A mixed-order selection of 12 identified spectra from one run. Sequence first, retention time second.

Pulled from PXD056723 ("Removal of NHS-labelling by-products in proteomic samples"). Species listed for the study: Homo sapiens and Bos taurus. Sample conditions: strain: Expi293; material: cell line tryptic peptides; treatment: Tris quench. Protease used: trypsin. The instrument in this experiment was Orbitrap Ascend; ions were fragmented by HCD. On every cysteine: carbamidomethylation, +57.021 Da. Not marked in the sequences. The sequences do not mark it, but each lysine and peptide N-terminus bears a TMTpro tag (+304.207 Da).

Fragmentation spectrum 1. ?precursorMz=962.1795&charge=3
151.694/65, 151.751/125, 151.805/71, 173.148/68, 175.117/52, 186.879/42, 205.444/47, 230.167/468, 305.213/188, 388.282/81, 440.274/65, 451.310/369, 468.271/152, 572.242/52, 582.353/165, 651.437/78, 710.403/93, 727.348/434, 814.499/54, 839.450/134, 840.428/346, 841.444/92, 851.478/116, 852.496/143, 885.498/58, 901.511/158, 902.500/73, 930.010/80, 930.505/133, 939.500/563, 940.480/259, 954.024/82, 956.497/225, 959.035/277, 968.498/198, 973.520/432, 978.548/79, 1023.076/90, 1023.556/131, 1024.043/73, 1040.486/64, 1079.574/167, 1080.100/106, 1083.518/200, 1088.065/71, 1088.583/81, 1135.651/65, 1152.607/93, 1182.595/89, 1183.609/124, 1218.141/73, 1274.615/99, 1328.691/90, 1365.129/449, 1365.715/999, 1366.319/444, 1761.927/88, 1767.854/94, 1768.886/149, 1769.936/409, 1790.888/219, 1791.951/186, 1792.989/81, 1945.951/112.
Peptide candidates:
* YGSDIVPFSKVDEEQMK (0.99)
Matched peaks: 451.310 y1 | 582.353 y2 | 710.403 y3 | 839.450 y4 | 968.498 y5 | 1083.518 y6 | 1182.595 y7 | 973.520 y11²⁺ | 1079.574 y13²⁺ | 468.271 b1 | 727.348 b4 | 840.428 b5 | 939.500 b6 | 1183.609 b8 | 901.511 b11²⁺ | 959.035 b12²⁺ | 1023.556 b13²⁺ | 1088.065 b14²⁺ | 440.274 a1 | 956.497 parent-NH3³⁺ | 978.548 int. PFSKVD | 305.213 cleaved tag
Elution time: 63.1 minutes

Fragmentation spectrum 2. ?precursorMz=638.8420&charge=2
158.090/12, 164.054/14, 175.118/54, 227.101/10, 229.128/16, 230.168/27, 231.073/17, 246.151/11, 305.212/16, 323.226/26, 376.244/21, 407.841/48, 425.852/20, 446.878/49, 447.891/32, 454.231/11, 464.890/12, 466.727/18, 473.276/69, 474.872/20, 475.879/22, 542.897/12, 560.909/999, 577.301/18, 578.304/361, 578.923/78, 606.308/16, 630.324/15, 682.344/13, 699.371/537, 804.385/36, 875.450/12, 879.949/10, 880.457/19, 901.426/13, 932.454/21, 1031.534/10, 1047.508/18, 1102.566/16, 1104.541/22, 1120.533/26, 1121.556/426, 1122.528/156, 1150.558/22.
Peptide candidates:
* ASDPEAGVAR (0.99)
Matched peaks: 175.118 y1 | 246.151 y2 | 473.276 y5 | 699.371 y7 | 901.426 y9 | 376.244 b1 | 578.304 b3 | 804.385 b5 | 875.450 b6 | 932.454 b7 | 1031.534 b8 | 1102.566 b9 | 158.090 y1-NH3 | 229.128 y2-NH3 | 682.344 y7-NH3 | 630.324 parent-NH3²⁺ | 305.212 cleaved tag
Elution time: 28.8 minutes

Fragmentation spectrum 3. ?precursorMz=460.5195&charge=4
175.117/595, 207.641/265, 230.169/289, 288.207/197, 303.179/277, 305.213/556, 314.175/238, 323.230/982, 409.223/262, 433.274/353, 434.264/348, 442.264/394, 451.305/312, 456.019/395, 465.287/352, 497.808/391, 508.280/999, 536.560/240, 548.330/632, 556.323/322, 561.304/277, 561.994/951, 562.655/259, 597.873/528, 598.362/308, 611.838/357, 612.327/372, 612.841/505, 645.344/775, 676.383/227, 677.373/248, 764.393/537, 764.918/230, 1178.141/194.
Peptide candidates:
* EKQTVHSVFR (0.99)
Matched peaks: 175.117 y1 | 508.280 y4 | 645.344 y5 | 497.808 b3²⁺ | 548.330 b4²⁺ | 597.873 b5²⁺ | 314.175 y5-H2O²⁺ | 456.019 parent-H2O⁴⁺ | 305.213 cleaved tag
Elution time: 36.1 minutes

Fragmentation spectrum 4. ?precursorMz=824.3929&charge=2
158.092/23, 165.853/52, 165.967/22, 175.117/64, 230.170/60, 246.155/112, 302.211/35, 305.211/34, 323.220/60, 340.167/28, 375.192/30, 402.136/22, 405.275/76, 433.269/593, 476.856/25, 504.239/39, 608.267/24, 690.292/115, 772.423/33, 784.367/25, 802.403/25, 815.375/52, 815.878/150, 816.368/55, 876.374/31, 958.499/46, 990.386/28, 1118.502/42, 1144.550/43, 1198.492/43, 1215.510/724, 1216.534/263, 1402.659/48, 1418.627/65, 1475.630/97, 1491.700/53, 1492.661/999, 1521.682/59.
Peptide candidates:
* QPGANGEGEEEAR (0.99)
Matched peaks: 175.117 y1 | 246.155 y2 | 375.192 y3 | 504.239 y4 | 690.292 y6 | 876.374 y8 | 1215.510 y12 | 608.267 y12²⁺ | 433.269 b1 | 772.423 b5 | 958.499 b7 | 1144.550 b9 | 1402.659 b11 | 158.092 y1-NH3 | 1198.492 y12-NH3 | 405.275 a1 | 815.375 parent-H2O²⁺ | 815.878 parent-NH3²⁺ | 305.211 cleaved tag
Elution time: 24.3 minutes

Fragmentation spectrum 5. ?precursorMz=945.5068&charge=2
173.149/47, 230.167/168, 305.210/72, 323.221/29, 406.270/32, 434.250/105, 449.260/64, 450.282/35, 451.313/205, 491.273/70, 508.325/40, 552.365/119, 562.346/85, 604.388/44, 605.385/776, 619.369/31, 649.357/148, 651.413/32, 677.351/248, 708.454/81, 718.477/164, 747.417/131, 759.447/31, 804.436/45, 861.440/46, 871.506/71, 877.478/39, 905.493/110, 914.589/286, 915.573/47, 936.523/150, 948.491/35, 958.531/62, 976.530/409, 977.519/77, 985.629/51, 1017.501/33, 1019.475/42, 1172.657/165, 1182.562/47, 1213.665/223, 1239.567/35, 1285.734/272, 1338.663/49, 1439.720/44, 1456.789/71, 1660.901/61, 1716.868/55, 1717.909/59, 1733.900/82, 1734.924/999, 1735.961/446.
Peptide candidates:
* EGWPSSAYGVTK (0.99)
Matched peaks: 451.313 y1 | 552.365 y2 | 708.454 y4 | 871.506 y5 | 1213.665 y9 | 1456.789 y11 | 434.250 b1 | 491.273 b2 | 677.351 b3 | 861.440 b5 | 948.491 b6 | 1182.562 b8 | 1239.567 b9 | 1338.663 b10 | 1439.720 b11 | 406.270 a1 | 649.357 a3 | 936.523 parent-H2O²⁺ | 305.210 cleaved tag
Another precursor seems to contribute: GSLGQGTAPVLPGK, 2+, precursor 945.56. Ions: 562.346 b3 | 619.369 b4 | 718.477 y4 | 905.493 b7 | 914.589 y6 | 976.530 b8 | 985.629 y7 | 1172.657 b10 | 1285.734 b11
Elution time: 53.1 minutes

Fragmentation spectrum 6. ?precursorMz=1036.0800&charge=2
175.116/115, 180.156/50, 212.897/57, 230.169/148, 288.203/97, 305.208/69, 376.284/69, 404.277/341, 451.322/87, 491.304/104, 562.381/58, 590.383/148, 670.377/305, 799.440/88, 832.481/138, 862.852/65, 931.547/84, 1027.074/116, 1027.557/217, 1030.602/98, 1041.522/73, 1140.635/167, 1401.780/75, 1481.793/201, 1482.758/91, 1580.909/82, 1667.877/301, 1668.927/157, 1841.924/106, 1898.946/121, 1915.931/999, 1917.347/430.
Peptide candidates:
* VSVNGAVVLEEPVGELR (0.99)
Matched peaks: 175.116 y1 | 288.203 y2 | 670.377 y6 | 799.440 y7 | 1140.635 y10 | 1481.793 y14 | 1667.877 y16 | 404.277 b1 | 491.304 b2 | 590.383 b3 | 832.481 b6 | 931.547 b7 | 1030.602 b8 | 1401.780 b11 | 1580.909 b13-NH3 | 376.284 a1 | 562.381 a3 | 1027.074 parent-H2O²⁺ | 1027.557 parent-NH3²⁺
Elution time: 67.3 minutes

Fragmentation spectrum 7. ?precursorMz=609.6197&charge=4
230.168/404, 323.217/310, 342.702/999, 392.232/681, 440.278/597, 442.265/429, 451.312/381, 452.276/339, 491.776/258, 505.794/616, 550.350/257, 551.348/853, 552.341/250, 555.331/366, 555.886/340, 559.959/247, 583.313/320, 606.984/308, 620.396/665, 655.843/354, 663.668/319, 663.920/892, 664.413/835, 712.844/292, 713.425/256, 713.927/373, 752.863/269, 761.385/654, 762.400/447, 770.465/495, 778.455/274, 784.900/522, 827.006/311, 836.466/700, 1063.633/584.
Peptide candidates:
* HLEVLNVSENKLK (0.99)
Matched peaks: 451.312 y1 | 555.886 y4²⁺ | 620.396 y5²⁺ | 663.920 y6²⁺ | 770.465 y8²⁺ | 827.006 y9²⁺ | 442.265 b1 | 342.702 b3²⁺ | 392.232 b4²⁺ | 505.794 b6²⁺ | 555.331 b7²⁺
Elution time: 54.3 minutes

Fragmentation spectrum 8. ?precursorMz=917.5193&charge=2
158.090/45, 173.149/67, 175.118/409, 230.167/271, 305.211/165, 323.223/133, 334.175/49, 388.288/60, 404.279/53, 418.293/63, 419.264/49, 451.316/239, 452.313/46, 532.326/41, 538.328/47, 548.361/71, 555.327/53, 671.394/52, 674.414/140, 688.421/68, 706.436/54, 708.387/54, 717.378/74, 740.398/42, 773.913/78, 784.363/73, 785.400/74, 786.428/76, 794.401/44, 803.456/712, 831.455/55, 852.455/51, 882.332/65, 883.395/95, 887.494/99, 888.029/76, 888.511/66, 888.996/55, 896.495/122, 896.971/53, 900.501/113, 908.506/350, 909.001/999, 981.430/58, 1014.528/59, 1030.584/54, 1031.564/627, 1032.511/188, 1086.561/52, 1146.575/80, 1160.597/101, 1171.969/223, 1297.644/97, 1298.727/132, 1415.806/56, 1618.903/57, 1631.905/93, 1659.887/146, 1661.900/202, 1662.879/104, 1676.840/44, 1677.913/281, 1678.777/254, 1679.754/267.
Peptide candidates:
* NLRDIDEVSSLLR (0.98)
Matched peaks: 175.118 y1 | 674.414 y6 | 1146.575 y10 | 1415.806 y12 | 708.387 y12²⁺ | 419.264 b1 | 532.326 b2 | 803.456 b4 | 1031.564 b6 | 1160.597 b7 | 717.378 b10²⁺ | 773.913 b11²⁺ | 1659.887 b12 | 158.090 y1-NH3 | 1014.528 y9-NH3 | 786.428 b4-NH3 | 1631.905 a12 | 908.506 parent-H2O²⁺ | 909.001 parent-NH3²⁺ | 305.211 cleaved tag
Elution time: 66.0 minutes

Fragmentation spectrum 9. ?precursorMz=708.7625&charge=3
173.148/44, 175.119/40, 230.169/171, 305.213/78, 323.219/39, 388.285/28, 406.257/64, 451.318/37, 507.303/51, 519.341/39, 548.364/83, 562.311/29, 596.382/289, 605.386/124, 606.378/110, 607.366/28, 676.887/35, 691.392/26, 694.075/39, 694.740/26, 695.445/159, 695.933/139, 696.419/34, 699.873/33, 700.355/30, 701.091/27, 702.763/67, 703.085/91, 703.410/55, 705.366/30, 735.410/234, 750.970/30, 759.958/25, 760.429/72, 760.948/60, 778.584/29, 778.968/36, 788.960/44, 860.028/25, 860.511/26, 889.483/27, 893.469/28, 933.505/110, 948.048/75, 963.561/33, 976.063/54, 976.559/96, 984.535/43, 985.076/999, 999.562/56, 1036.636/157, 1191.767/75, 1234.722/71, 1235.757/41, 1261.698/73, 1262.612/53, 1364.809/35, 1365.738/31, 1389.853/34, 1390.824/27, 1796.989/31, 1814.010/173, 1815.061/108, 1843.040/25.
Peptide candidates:
* TTVEPTPGKGPK (0.99)
Matched peaks: 451.318 y1 | 548.364 y2 | 605.386 y3 | 519.341 y4²⁺ | 1191.767 y6 | 596.382 y6²⁺ | 1389.853 y8 | 695.445 y8²⁺ | 759.958 y9²⁺ | 860.028 y11²⁺ | 406.257 b1 | 507.303 b2 | 606.378 b3 | 735.410 b4 | 933.505 b6 | 760.429 b9²⁺ | 788.960 b10²⁺ | 750.970 y9-H2O²⁺ | 702.763 parent-H2O³⁺ | 703.085 parent-NH3³⁺ | 305.213 cleaved tag
Elution time: 37.6 minutes

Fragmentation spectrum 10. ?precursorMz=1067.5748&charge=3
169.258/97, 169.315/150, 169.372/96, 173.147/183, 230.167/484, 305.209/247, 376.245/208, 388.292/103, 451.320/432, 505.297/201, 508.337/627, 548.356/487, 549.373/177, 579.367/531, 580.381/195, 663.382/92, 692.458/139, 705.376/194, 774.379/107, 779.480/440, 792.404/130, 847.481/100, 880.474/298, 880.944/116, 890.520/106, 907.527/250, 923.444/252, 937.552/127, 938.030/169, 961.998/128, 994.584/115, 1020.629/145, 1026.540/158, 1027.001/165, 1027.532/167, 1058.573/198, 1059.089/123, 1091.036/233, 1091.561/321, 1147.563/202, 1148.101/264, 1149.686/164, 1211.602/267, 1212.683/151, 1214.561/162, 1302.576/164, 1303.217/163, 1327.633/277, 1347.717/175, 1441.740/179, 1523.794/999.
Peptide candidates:
* AEAESMYQIKYEELQSLAGK (0.99)
Matched peaks: 451.320 y1 | 508.337 y2 | 579.367 y3 | 692.458 y4 | 779.480 y5 | 1020.629 y7 | 1149.686 y8 | 937.552 y11²⁺ | 376.245 b1 | 505.297 b2 | 705.376 b4 | 792.404 b5 | 923.444 b6 | 1214.561 b8 | 1327.633 b9 | 880.474 b10²⁺ | 961.998 b11²⁺ | 1026.540 b12²⁺ | 1091.036 b13²⁺ | 1211.602 b15²⁺ | 890.520 y6-NH3 | 774.379 b5-H2O
Elution time: 74.9 minutes

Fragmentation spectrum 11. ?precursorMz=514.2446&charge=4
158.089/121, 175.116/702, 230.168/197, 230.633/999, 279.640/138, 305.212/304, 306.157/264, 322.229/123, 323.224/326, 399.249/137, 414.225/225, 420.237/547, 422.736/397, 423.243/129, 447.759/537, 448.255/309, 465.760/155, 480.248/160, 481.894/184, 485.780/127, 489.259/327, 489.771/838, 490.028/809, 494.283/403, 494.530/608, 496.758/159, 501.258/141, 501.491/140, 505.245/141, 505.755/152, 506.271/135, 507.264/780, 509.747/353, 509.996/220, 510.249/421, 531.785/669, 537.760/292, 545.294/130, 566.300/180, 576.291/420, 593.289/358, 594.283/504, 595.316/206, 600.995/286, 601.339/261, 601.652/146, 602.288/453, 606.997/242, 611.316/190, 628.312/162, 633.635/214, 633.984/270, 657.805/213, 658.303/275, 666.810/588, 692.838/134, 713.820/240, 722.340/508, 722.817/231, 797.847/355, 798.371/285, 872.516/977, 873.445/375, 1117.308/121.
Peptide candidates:
* DSSQEEDDIRDERR (0.99)
Matched peaks: 175.116 y1 | 230.633 y3²⁺ | 422.736 y6²⁺ | 480.248 y7²⁺ | 537.760 y8²⁺ | 602.288 y9²⁺ | 666.810 y10²⁺ | 420.237 b1 | 507.264 b2 | 797.847 b11²⁺ | 158.089 y1-NH3 | 414.225 y6-NH3²⁺ | 657.805 y10-H2O²⁺ | 489.259 b2-H2O | 576.291 b3-H2O | 566.300 a3 | 509.747 parent-H2O⁴⁺ | 305.212 cleaved tag | 509.996 parent-H2O⁴⁺+i | 510.249 parent-H2O⁴⁺+2i | 658.303 y10-H2O²⁺+i
Elution time: 25.1 minutes

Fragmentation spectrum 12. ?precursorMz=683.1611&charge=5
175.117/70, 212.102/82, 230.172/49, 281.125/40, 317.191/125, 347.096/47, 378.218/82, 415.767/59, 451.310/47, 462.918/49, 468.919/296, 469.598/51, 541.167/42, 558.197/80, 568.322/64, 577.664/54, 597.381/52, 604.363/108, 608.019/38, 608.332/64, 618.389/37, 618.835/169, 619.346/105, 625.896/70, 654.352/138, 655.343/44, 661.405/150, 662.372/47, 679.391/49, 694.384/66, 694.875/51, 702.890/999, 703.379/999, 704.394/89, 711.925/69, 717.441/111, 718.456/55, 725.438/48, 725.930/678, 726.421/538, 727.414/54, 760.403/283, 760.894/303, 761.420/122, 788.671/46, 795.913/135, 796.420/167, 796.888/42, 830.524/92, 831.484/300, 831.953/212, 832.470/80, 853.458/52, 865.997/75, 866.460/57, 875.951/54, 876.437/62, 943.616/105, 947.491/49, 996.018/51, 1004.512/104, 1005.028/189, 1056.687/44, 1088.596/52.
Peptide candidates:
* VAELLLLHGAEPNCADPATLTRPVHDAAR (0.99)
Matched peaks: 175.117 y1 | 317.191 y3 | 568.322 y10²⁺ | 618.835 y11²⁺ | 654.352 y12²⁺ | 702.890 y13²⁺ | 468.919 y13³⁺ | 760.403 y14²⁺ | 795.913 y15²⁺ | 875.951 y16²⁺ | 604.363 b3 | 717.441 b4 | 830.524 b5 | 943.616 b6 | 1056.687 b7 | 597.381 b8²⁺ | 625.896 b9²⁺ | 661.405 b10²⁺ | 725.930 b11²⁺ | 831.484 b13²⁺ | 1004.512 b16²⁺ | 694.384 y13-NH3²⁺ | 996.018 b16-NH3²⁺ | 212.102 int. PN | 558.197 int. PNCAD | 796.420 y15²⁺+i
Elution time: 65.6 minutes